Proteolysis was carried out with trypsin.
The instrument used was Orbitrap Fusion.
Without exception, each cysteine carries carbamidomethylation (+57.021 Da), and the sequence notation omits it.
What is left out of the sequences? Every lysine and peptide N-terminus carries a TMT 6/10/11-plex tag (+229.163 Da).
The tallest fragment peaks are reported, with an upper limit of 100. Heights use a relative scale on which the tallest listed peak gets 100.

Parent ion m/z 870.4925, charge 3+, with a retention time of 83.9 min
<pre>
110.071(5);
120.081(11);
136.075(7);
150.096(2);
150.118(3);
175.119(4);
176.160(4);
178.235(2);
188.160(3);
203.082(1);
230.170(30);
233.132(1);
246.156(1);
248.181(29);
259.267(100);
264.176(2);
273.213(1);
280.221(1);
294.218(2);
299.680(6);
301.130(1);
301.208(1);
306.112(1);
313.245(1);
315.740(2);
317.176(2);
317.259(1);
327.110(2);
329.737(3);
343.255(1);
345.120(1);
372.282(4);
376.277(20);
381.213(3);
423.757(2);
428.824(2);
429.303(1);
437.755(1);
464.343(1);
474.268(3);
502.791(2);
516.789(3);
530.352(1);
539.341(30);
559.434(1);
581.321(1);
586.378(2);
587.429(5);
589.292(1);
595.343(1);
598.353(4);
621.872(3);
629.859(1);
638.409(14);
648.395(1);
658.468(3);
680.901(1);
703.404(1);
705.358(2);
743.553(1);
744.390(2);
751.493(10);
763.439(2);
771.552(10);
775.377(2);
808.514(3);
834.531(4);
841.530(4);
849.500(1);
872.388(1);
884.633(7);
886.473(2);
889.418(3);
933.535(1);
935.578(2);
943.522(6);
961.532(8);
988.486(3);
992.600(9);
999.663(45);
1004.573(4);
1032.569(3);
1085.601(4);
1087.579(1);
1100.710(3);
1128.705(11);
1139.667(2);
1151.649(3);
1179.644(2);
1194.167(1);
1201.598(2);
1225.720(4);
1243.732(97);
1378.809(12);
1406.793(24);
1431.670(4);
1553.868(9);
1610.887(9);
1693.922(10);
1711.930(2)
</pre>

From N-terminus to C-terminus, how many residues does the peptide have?
Number of residues: 16.

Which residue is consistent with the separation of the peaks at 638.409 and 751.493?
The match is leucine or isoleucine (L/I): gap 113.084, residue mass 113.084.

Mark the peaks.
- imm(F), 120.08
- imm(Y), 136.08
- tag ion, 230.17
- b1^2+, 294.22
- int(GTM[Oxidation]), 306.11
- b2^2+, 329.74
- y1, 376.28
- y2, 539.34
- a1, 559.43
- b1, 587.43
- y3, 638.41
- b2, 658.47
- a3, 743.55
- y4, 751.49
- b3, 771.55
- y5-CH4SO, 834.53
- b4, 884.63
- y6-CH4SO, 935.58
- y7-CH4SO, 992.60
- b5, 999.66
- a6, 1100.71
- b6, 1128.71
- y8-CH4SO, 1139.67
- b7-H2O, 1225.72
- b7, 1243.73
- a8, 1378.81
- b8, 1406.79
- b9, 1553.87
- b10, 1610.89
- b11-H2O, 1693.92
- b11, 1711.93

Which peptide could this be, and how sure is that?
KALLDEN[Deamidated]YFGTM[Oxidation]LVYK
ID confidence: confident, 99%